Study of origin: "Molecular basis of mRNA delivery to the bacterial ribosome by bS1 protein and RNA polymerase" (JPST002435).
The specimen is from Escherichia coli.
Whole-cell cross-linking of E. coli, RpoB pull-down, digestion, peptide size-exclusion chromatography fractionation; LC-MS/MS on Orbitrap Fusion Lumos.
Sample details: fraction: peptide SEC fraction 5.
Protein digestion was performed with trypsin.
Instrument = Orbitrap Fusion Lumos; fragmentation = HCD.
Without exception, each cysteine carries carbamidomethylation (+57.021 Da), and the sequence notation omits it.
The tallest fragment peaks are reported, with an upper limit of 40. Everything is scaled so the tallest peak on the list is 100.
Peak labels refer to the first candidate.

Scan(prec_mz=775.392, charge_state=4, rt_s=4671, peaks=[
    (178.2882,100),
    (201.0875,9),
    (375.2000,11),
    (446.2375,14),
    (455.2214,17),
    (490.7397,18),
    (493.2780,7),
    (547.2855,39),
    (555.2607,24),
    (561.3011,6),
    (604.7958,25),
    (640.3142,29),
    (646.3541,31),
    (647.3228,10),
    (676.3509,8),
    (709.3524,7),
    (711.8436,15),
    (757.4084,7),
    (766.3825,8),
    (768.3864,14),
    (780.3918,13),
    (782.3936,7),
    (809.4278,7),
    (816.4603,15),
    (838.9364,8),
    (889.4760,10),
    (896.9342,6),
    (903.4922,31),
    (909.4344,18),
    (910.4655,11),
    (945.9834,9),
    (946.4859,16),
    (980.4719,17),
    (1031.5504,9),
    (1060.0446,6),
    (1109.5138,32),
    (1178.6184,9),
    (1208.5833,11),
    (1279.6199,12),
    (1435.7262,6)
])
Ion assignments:
y3 +GE[Methyl]R: 375.2000
y4 +A: 446.2375
y5 +T: 547.2855
y6 +V: 646.3541
y8 +GL: 816.4603
y9 +S: 903.4922
y10 +Q: 1031.5504
y11 +F: 1178.6184
y13 +EQ: 1435.7262
y14^2+ +Q: 782.3936
y15^2+ +I: 838.9364
y16^2+ +E[Methyl]: 910.4655
y17^2+ +A: 945.9834
y19^2+ +EV: 1060.0446
b4: 493.2780
b6 +SE: 709.3524
b7 +A: 780.3918
b8 +E: 909.4344
b8^2+: 455.2214
b9 +A: 980.4719
b9^2+: 490.7397
b10 +E: 1109.5138
b10^2+: 555.2607
b11 +V: 1208.5833
b11^2+: 604.7958
b12 +A: 1279.6199
b12^2+: 640.3142
b13^2+ +E[Methyl]: 711.8436
b14^2+ +I: 768.3864
b16^2+ +QE: 896.9342
EA internal: 201.0875
y17^2+ isotope: 946.4859
Match: HEIISEAEAEVAE[Methyl]IQEQFQSGLVTAGE[Methyl]R, probability 85%; alternatively something else, probability 15%
Theoretical neutral mass: 3097.5204 Da
Share of listed intensity explained: 76%
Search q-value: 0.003
Protein match: DNA-directed RNA polymerase subunit beta' (rpoC, P0A8T8)
Position in protein: 651-678
Order taken from the database: H1-I4, S5-E6, G21-L22, G26-R28